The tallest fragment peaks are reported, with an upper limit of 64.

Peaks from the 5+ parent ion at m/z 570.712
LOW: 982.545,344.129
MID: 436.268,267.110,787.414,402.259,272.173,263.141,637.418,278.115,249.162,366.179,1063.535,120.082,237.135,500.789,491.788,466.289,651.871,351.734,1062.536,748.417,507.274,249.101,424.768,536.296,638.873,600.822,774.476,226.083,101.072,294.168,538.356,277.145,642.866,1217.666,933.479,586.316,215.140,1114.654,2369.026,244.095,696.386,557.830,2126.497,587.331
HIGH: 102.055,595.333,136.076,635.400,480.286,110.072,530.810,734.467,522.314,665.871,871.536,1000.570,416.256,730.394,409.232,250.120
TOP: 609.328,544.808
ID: (+304.21)-RLQEQEELENYIEHVLLHRP (99%)
Modifications: a TMTpro tag on the N-terminus | Matched intensity: 74% | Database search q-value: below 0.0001 | Protein: Neurosecretory protein VGF (Vgf, Q0VGU4) | Protein's organism: Mus musculus | Order not fixed by the main ion series: R1-Q3, Y11-I12, R19-P20
Ions assigned: 609.328 (b7++) | 544.808 (b6++) | 102.055 (Imm-E) | 136.076 (Imm-Y) | 635.400 (y5+) | 480.286 (b5++) | 110.072 (Imm-H) | 734.467 (y6+) | 522.314 (y4+) | 665.871 (b8++) | 871.536 (y7+) | 1000.570 (y8+) | 416.256 (b4++) | 730.394 (b9++) | 409.232 (y3+) | 250.120 (int(NY-CO)) | 436.268 (y7++) | 267.110 (int(EH)) | 787.414 (b10++) | 272.173 (y2+) | 278.115 (int(NY)) | 366.179 (int(EHV)) | 237.135 (int(HV)) | 500.789 (y8++) | 491.788 (y8-H2O++) | 351.734 (b3++) | 507.274 (y12+++) | 249.101 (int(EH-H2O)) | 536.296 (b6-NH3++) | 638.873 (y10++) | 600.822 (b7-NH3++) | 226.083 (int(EN-H2O)) | 101.072 (Imm-Q) | 294.168 (int(HR)) | 244.095 (int(EN))

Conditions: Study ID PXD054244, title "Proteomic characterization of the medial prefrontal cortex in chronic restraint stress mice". The sample was obtained from Mus musculus. Chronic restraint stress was used to model depression in mice, and proteins of the medial prefrontal cortex were compared between stressed and control mice by TMT-labelled quantitative proteomics. Differential proteins were analysed for functional enrichment, pointing to synaptic function, autophagy and Wnt2b/beta-catenin signalling. Experimental condition: material: medial prefrontal cortex. The sample was digested using trypsin. Instrument of acquisition: Orbitrap Fusion Lumos.